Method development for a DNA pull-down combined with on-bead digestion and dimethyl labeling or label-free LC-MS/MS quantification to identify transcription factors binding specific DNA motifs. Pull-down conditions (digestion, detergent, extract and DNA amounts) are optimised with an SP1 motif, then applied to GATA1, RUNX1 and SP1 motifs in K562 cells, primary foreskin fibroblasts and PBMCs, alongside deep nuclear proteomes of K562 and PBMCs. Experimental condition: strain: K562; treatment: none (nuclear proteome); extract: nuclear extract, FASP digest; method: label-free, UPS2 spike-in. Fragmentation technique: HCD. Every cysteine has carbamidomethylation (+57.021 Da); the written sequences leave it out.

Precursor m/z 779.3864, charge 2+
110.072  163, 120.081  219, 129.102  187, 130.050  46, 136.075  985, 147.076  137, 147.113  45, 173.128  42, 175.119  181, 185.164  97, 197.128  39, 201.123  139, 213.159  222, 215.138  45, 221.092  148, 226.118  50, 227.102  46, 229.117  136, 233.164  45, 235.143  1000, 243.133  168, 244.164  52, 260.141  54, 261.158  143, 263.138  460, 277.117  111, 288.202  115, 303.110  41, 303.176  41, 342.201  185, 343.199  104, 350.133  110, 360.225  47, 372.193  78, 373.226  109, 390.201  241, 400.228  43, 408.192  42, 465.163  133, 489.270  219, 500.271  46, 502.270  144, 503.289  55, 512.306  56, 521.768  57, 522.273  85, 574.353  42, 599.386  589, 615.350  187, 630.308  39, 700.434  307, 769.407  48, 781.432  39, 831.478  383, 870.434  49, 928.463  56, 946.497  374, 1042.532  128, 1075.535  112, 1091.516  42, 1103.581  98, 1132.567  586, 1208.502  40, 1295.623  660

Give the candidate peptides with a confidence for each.
1. YVYGEDMTPTLLR	0.99

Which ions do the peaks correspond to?
- a_2+, 235.143
- imm. Y, 136.075
- y_11+, 1295.623
- y_5+, 599.386
- y_10+, 1132.567
- b_2+, 263.138
- y_7+, 831.478
- y_8+, 946.497
- y_6+, 700.434
- y_1+, 175.119
- int. YG, 221.092
- int. YGED, 465.163
- y_2+, 288.202
- y_9+, 1075.535
- int. YGE, 350.133
- int. TL, 215.138
- b_3-H2O+, 408.192
- int. TL-H2O, 197.128

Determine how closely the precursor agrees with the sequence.
The theoretical value, m/z 779.3845, yields a relative error of +2.4 ppm.

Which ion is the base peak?
m/z 235.143, ion a_2+, the first 2 residues (YV), charge 1+, minus CO.

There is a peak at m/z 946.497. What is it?
What appears at m/z 946.497 is y_8+, namely the last 8 residues (DMTPTLLR), charge 1+.

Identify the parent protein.
Negative elongation factor E (NELFE, P18615), residues 265 to 277.